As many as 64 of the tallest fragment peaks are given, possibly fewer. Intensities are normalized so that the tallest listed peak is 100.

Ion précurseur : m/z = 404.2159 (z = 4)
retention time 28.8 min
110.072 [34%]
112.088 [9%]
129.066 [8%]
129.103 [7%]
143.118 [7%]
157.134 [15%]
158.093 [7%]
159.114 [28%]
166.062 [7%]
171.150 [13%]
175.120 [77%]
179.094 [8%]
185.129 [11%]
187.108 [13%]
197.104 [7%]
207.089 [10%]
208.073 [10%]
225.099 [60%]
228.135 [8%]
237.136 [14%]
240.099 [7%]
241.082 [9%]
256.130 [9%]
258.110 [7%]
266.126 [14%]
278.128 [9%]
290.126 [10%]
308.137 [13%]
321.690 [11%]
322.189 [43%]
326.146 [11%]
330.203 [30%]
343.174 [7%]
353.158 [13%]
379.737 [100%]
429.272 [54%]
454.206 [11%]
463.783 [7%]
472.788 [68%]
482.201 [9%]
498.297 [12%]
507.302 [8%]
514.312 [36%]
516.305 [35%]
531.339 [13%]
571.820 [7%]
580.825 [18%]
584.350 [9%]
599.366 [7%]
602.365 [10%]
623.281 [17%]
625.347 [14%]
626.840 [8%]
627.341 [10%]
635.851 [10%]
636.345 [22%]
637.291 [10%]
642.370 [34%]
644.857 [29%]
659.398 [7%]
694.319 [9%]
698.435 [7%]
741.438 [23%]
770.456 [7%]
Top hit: TSHQESSVVQSLRR
Conf.: 99%
Could also be: none in contention
Molecular formula: C65H112N24O24
Backbone bonds with an ion: 9 of 13
Observed mass: 1612.834 Da
Residues whose order the peaks leave open: T1-H3, S11-R13
Identified fragments: 379.737 (y(6)++) | 175.120 (y(1)) | 472.788 (y(8)++) | 225.099 (int SH) | 429.272 (y(7)++) | 514.312 (y(4)-NH3) | 516.305 (y(9)++) | 110.072 (imm(H)) | 642.370 (y(5)-NH3) | 330.203 (y(5)++) | 644.857 (y(11)++) | 159.114 (int SV-CO) | 741.438 (y(6)-NH3) | 636.345 (y(11)-NH3++) | 580.825 (y(10)++) | 266.126 (int HQ) | 531.339 (y(4)) | 353.158 (int SHQ) | 308.137 (b(3)-H2O) | 187.108 (int SV) | 454.206 (b(4)) | 326.146 (b(3)) | 321.690 (y(5)-NH3++) | 635.851 (y(11)-H2O++) | 207.089 (int SH-H2O) | 482.201 (int SHQE) | 112.088 (imm(R-NH3)) | 507.302 (y(9)-H2O++) | 228.135 (int VQ) | 258.110 (int QE) | 571.820 (y(10)-H2O++) | 659.398 (y(5)) | 240.099 (int QE-H2O) | 158.093 (y(1)-NH3) | 463.783 (y(8)-H2O++) | 197.104 (int SH-CO)

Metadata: Organism of origin: Homo sapiens. Acquired with HCD fragmentation.